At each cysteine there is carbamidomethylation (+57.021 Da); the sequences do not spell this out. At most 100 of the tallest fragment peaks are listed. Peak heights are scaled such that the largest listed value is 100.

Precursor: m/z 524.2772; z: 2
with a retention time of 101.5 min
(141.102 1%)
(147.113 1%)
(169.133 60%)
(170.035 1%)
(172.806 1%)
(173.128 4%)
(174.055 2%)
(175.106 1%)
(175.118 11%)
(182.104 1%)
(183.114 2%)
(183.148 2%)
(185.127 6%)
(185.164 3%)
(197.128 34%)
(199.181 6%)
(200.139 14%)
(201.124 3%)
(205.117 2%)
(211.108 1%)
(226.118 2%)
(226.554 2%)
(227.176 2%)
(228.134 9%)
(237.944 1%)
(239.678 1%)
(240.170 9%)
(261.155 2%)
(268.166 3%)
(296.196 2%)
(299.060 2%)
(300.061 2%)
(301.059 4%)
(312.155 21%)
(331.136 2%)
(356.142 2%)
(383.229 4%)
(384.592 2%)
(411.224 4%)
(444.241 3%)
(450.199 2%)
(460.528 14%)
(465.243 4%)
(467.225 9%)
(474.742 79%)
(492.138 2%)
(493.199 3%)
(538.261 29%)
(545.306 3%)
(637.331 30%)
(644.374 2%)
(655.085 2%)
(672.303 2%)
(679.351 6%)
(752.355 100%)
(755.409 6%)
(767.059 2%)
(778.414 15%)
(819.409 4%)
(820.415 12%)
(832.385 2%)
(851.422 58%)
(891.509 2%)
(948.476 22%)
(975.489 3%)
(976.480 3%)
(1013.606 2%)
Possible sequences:
  VPVDVAYQ[Deamidated]R, confident
Modified residues: deamidation on Q8
Elemental formula: C47H74N12O15
Mass error: +0.2 ppm
Intensity explained: 71%
Cleavages seen: 7 of 8
Measured neutral mass: 1046.540 Da
Residues the ladder does not order: Y7-Q8
Annotated peaks: a_2 at 169.133, y_1 at 175.118, b_2 at 197.128, b_3 at 296.196, internal PVD at 312.155, a_4 at 383.229, b_4 at 411.224, y_3-NH3 at 450.199, y_3 at 467.225, y_8^2+ at 474.742, y_4 at 538.261, y_5 at 637.331, y_6 at 752.355, y_7 at 851.422, y_8 at 948.476

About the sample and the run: The sample derives from Homo sapiens. Sample conditions: strain: U2OS; material: whole cell lysate; method: SILAC (light vs heavy arginine), Q Exactive Top10 DDA. Proteolytic enzyme: trypsin. Fragmentation method: HCD.